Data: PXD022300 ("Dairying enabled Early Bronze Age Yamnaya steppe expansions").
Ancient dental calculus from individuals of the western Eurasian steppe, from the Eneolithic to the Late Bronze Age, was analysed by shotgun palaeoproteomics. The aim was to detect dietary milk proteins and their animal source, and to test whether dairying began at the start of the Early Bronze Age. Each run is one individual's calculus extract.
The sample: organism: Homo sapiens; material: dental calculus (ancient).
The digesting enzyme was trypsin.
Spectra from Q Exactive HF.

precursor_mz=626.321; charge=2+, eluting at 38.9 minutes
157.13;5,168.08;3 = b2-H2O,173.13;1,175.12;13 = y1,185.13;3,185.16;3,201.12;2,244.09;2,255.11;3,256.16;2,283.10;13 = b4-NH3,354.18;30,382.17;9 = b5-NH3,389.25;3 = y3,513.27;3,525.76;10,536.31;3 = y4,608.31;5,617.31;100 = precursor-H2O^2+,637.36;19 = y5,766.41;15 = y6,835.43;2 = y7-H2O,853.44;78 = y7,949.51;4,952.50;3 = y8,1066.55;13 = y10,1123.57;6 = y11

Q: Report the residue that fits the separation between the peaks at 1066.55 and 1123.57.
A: With a residue mass of 57.02, glycine (G) matches the gap of 57.02.

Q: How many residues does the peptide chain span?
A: It has 12 residues.

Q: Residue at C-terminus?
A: Arginine, symbol R.

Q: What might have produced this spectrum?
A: QGGGVSETFTIR
Confidence: 99%